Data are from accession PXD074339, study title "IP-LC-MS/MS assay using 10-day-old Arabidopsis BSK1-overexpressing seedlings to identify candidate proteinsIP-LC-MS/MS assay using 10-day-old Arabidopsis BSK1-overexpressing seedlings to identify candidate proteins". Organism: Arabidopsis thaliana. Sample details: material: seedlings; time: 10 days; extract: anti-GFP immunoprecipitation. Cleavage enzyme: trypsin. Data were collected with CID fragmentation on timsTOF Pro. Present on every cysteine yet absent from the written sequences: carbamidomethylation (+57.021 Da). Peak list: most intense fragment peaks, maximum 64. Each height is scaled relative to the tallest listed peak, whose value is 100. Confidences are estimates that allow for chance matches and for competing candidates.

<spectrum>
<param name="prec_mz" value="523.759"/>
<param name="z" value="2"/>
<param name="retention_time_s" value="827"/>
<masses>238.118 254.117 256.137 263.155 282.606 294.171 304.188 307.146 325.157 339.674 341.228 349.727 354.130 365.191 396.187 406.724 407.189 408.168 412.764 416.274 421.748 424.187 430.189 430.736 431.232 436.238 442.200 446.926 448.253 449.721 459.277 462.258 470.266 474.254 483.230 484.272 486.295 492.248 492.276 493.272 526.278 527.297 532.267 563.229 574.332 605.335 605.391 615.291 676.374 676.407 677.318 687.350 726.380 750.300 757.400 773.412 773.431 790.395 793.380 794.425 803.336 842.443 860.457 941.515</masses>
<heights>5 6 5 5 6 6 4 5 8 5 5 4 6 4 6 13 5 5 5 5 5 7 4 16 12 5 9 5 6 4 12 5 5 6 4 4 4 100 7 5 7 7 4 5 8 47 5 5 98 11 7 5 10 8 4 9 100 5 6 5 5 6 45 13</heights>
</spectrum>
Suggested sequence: ADSPAITESR - 0.99
Modifications: none; Formula: C42H71N13O18; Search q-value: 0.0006; Neutral mass: 1045.503 Da; Termini: one end was not made by the enzyme; Order taken from the database: A1-D2, T7-R10
Identified fragments:
424.187  b5-H2O
430.736  y8++
442.200  b5
492.248  y4
605.335  y5
676.374  y6
773.431  y7
842.443  y8-H2O
860.457  y8